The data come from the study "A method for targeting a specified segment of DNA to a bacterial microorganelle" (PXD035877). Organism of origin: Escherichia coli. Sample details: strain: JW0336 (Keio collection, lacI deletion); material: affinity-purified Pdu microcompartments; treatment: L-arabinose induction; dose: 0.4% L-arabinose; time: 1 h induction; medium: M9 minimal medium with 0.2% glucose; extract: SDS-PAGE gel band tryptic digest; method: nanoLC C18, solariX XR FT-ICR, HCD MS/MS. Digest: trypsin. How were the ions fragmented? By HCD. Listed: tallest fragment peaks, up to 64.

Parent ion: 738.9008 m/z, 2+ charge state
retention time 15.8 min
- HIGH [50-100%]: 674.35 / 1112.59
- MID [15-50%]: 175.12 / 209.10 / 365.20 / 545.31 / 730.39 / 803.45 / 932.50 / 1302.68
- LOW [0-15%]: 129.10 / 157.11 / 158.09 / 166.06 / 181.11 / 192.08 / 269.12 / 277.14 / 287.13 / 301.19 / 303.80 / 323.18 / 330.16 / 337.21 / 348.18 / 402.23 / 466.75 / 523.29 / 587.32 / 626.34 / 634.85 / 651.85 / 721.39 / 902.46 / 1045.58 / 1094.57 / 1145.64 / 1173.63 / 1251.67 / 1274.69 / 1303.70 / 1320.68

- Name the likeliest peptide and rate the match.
  AHRPIIDELQER (firm, 99%)

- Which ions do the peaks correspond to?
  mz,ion
157.11,y1-H2O+
158.09,y1-NH3+
175.12,y1+
181.11,a2+
209.10,b2+
287.13,y2-NH3+
337.21,a3+
348.18,b3-NH3+
365.20,b3+
402.23,b7++
466.75,b8++
523.29,b9++
545.31,y4+
587.32,b10++
626.34,y10-NH3++
634.85,y10++
651.85,b11++
674.35,y5+
730.39,prec-NH3++
803.45,b7+
902.46,y7+
932.50,b8+
1045.58,b9+
1094.57,y9-H2O+
1112.59,y9+
1145.64,a10+
1173.63,b10+
1251.67,y10-NH3+
1274.69,a11+
1302.68,b11+